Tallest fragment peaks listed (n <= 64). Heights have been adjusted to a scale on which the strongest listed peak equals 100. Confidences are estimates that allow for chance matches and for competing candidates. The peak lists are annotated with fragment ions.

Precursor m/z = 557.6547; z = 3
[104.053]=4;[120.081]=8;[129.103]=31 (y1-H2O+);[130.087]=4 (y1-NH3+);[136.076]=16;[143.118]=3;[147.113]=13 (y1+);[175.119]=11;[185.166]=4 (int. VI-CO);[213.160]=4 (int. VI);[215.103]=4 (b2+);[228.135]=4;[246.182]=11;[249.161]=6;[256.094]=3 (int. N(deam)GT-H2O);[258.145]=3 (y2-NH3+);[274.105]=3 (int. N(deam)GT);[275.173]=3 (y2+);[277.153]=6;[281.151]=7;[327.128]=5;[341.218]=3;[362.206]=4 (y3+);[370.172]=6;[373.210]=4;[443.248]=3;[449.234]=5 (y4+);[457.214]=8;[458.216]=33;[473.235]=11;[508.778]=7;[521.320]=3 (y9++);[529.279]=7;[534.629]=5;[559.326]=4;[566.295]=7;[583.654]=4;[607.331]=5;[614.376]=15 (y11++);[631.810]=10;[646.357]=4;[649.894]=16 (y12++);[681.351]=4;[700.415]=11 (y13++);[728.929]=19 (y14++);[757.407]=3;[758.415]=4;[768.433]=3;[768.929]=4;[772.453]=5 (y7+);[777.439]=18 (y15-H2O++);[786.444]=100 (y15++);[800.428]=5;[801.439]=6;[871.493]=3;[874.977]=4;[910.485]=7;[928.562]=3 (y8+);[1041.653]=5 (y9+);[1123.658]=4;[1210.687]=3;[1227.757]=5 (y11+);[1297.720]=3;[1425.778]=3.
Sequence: VN(deam)GTASVIRPLLSSQK, very high
Mods: deamidation on N2
Elemental formula: C72H127N21O24
Calculated mass: 1669.9363 Da
Precursor error: +3.6 ppm
Share of listed intensity explained: 52%
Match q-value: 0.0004
Protein: Phosphoribosylformylglycinamidine synthase subunit PurL (purL, Q6M0T9)

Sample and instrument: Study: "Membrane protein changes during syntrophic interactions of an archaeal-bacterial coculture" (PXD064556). Species in the dataset: Nitratidesulfovibrio vulgaris str. Hildenborough and Methanococcus maripaludis S2. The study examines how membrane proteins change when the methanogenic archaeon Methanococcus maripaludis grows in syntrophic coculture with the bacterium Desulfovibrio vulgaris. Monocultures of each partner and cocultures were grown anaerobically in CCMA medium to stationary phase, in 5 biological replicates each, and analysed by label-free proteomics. Experimental condition: treatment: monoculture; material: whole cells; medium: CCMA medium, anaerobic, 37 °C; time: stationary phase. The proteins had been digested by trypsin. Acquisition: HCD on Orbitrap Exploris 480.